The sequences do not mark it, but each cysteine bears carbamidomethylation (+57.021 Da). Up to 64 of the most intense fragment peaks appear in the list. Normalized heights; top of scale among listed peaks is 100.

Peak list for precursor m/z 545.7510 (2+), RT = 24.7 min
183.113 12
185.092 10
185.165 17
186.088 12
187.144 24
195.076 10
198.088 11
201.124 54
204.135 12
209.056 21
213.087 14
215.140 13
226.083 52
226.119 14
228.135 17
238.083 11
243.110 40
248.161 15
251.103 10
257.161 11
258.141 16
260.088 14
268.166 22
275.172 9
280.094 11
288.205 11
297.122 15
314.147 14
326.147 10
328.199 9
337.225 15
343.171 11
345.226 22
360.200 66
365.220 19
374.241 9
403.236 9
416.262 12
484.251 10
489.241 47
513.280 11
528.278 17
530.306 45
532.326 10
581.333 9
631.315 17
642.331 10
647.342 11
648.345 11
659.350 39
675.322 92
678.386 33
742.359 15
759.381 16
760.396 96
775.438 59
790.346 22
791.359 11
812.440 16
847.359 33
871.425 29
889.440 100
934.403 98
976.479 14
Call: GVSGDWEGQR [0.99]
Chemical formula: C45H67N15O17 | Mass error: +3.2 ppm | Explained intensity: 24% | Backbone bonds with an ion: 5 of 9 | From protein: Inactive rhomboid protein 2 (RHBDF2, Q6PJF5) | Protein positions: 127-136 | Species: Homo sapiens | Neutral mass: 1089.487 Da | Specificity: one end was not made by the enzyme | Residues the ladder does not order: G1-V2, S3-G4, G8-R10
Fragment assignments: 360.200 y3; 489.241 y4; 675.322 y5; 790.346 y6; 934.403 y8; 343.171 y3-NH3; 226.119 b3-H2O; 260.088 internal SGD

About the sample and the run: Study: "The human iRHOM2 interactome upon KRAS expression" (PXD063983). Sample from Homo sapiens. Sample details: material: cells (anti-HA immunoprecipitate); genotype: HA-iRhom2 wild type; treatment: KRAS G12V expression; medium: DMEM high glucose with 10% FBS; extract: anti-HA pull-down, on-bead tryptic digest. Proteolytic enzyme: trypsin. The instrument in this experiment was Q Exactive; ions were fragmented by HCD.